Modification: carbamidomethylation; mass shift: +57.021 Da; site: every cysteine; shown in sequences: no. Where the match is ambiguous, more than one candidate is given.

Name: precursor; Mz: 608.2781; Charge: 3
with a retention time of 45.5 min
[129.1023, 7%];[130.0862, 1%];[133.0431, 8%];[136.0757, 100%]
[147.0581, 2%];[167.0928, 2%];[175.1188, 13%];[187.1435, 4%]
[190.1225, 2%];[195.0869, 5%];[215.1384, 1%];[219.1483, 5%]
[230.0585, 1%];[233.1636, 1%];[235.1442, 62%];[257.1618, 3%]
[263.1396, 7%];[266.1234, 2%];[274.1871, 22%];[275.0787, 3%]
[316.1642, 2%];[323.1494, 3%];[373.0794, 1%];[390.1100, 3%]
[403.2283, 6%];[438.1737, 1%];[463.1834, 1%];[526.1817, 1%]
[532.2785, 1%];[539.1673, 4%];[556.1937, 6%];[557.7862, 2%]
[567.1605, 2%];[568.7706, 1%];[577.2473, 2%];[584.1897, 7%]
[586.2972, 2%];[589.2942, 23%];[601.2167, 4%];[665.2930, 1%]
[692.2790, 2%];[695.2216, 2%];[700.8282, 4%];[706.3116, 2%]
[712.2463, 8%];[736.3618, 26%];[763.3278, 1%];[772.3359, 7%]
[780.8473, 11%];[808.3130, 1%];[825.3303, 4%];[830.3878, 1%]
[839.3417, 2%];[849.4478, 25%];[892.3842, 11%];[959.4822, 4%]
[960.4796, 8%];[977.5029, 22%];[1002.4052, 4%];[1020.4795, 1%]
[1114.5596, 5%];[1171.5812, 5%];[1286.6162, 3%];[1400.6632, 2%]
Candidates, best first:
1. YVCNDGHQLFGEEVR - 99%
Elemental formula: C78H115N23O26S | Calculated monoisotopic mass: 1821.8104 Da | Share of listed intensity explained: 80% | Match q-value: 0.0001 | Source protein: Sushi, von Willebrand factor type A, EGF and pentraxin domain-containing protein 1 (DPMN_082738, A0A9D3Y9T2) | Protein's organism: Dreissena polymorpha | Precursor neutral mass: 1821.812 Da | Residues the ladder does not order: none
Peaks accounted for:
175.1188 y1
274.1871 y2
403.2283 y3
532.2785 y4
589.2942 y5
736.3618 y6
849.4478 y7
977.5029 y8
1114.5596 y9
557.7862 y9++
1171.5812 y10
586.2972 y10++
1286.6162 y11
1400.6632 y12
700.8282 y12++
780.8473 y13++
830.3878 y14++
263.1396 b2
257.1618 y2-NH3
959.4822 y8-H2O
960.4796 y8-NH3
772.3359 y13-NH3++
235.1442 a2
167.0928 int GH-CO
195.0869 int GH
266.1234 int HQ
275.0787 int CN
390.1100 int CND
438.1737 int DGHQ
463.1834 int FGEE
133.0431 immonium C(cam)
136.0757 immonium Y

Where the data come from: In terms of species, the sample is from Dreissena polymorpha. Digested with trypsin. MS instrument: Q Exactive HF.